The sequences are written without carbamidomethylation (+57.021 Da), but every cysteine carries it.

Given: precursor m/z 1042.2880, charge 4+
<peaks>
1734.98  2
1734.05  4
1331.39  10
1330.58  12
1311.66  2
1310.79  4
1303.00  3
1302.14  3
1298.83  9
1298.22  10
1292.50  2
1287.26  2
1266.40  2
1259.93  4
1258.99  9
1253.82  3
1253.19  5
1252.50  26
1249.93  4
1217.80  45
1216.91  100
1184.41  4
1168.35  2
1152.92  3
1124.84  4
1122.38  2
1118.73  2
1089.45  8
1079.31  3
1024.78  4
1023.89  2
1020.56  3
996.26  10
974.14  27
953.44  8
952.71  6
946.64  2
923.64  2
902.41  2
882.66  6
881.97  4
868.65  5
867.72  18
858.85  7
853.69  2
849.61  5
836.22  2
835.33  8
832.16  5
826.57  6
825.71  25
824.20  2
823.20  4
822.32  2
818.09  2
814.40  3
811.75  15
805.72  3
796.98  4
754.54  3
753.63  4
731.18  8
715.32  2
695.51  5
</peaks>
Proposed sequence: no confident match
Measured neutral mass: 4165.123 Da

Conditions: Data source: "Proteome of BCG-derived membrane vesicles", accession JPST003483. The sample derives from Mycobacterium tuberculosis variant bovis BCG. The proteomes of membrane vesicles (extracellular vesicles) from Mycobacterium bovis BCG were compared between two culture conditions: static culture in Sauton's medium, used for vaccine production, and planktonic culture in Mueller-Hinton II broth. Two samples came from each condition. The sample: strain: BCG; material: membrane vesicles; extract: SDS-PAGE in-gel tryptic digest. Proteolytic enzyme: trypsin. Spectra were acquired on LTQ Orbitrap Velos Pro. Expect fragment mass errors of up to 0.5 m/z.